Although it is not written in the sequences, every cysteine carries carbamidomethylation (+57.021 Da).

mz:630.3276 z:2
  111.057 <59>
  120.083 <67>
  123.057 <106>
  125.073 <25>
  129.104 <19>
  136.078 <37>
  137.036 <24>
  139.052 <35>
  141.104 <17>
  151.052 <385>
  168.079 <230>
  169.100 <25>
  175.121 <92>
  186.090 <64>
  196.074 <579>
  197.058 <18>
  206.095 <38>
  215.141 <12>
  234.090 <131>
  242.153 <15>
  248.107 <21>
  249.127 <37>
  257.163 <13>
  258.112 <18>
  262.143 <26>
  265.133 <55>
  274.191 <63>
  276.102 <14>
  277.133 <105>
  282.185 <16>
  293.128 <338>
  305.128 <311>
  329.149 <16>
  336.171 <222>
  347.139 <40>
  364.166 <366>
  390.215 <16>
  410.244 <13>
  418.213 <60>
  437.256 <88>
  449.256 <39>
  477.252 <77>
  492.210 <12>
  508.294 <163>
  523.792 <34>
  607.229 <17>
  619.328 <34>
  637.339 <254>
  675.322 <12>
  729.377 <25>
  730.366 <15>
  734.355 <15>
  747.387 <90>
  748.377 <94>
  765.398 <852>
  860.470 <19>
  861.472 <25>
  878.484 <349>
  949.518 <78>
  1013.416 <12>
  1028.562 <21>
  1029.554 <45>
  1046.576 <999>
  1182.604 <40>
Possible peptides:
- [Acetyl]-NGPALQEAYVR (firm, 99%)
Modified residues: acetylation on the N-terminus
Formula: C55H86N16O18
Explained intensity: 69%
Neutral mass: 1258.641 Da
Order taken from the database: N1-G2
Fragment annotation: y1 (175.121) | y2 (274.191) | y3 (437.256) | y4 (508.294) | y5 (637.339) | y6 (765.398) | y7 (878.484) | y8 (949.518) | y9 (1046.576) | y9^2 (523.792) | y2-17 (257.163) | y5-18 (619.328) | y6-18 (747.387) | y6-17 (748.377) | y7-18 (860.470) | y9-18 (1028.562) | y9-17 (1029.554) | b2-18 (196.074) | b2-17 (197.058) | b3-18 (293.128) | b4-18 (364.166) | b5-18 (477.252) | b7-18 (734.355) | a2 (186.090) | int(PA-28) (141.104) | int(PA) (169.100) | int(LQ) (242.153) | int(QE) (258.112) | int(PAL) (282.185) | int(QEA) (329.149) | int(PALQ) (410.244) | imm(Y) (136.078)

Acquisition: The sample analysed here came from Homo sapiens. Digestion protease: trypsin. Fragmentation mode: HCD.